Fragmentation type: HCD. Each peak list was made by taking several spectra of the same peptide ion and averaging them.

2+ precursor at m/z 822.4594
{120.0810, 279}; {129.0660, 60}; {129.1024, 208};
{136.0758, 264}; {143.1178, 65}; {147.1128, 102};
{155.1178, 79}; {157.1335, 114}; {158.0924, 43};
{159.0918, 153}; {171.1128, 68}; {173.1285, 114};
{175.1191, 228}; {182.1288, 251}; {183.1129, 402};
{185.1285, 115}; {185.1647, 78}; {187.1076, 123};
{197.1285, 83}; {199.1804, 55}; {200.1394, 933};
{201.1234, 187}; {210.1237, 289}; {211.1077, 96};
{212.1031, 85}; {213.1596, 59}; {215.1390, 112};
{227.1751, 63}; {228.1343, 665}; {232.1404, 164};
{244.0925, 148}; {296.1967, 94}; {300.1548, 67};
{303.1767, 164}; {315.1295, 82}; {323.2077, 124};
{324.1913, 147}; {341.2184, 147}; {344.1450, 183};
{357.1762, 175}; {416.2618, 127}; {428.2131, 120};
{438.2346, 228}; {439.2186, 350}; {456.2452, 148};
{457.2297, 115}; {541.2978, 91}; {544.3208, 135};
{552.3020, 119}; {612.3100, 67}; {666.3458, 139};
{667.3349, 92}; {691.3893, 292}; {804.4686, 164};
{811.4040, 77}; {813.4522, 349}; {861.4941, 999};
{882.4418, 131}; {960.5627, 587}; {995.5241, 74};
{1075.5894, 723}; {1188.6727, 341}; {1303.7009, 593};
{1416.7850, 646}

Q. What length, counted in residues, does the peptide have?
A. It contains 15 residues.

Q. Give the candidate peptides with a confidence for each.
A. QVIDLDVGLFQLAGR
Confidence in the match: 0.99

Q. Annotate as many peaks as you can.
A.
175.1191	y(1)
232.1404	y(2)
303.1767	y(3)
416.2618	y(4)
544.3208	y(5)
691.3893	y(6)
804.4686	y(7)
861.4941	y(8)
960.5627	y(9)
1075.5894	y(10)
1188.6727	y(11)
1303.7009	y(12)
1416.7850	y(13)
228.1343	b(2)
341.2184	b(3)
456.2452	b(4)
158.0924	y(1)-NH3
210.1237	b(2)-H2O
211.1077	b(2)-NH3
323.2077	b(3)-H2O
324.1913	b(3)-NH3
438.2346	b(4)-H2O
439.2186	b(4)-NH3
552.3020	b(5)-NH3
666.3458	b(6)-H2O
667.3349	b(6)-NH3
200.1394	a(2)
813.4522	precursor-H2O++
129.0660	internal AG
143.1178	internal GL-CO
157.1335	internal LA-CO
171.1128	internal GL
185.1285	internal LA
185.1647	internal VI-CO
213.1596	internal VI
344.1450	internal DLD
457.2297	internal IDLD
120.0810	F immonium

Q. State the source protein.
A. NAD-capped RNA hydrolase NudC (nudC, P32664), residues 70 to 84.

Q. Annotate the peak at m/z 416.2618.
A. The signal at m/z 416.2618 is annotated y(4): the last 4 residues (LAGR), charge 1+.

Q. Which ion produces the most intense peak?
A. The peak at m/z 861.4941 is the ion y(8), which here means the last 8 residues (GLFQLAGR), charge 1+.

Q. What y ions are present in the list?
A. y1, y2, y3, y4, y5, y6, y7, y8, y9, y10, y11, y12 and y13.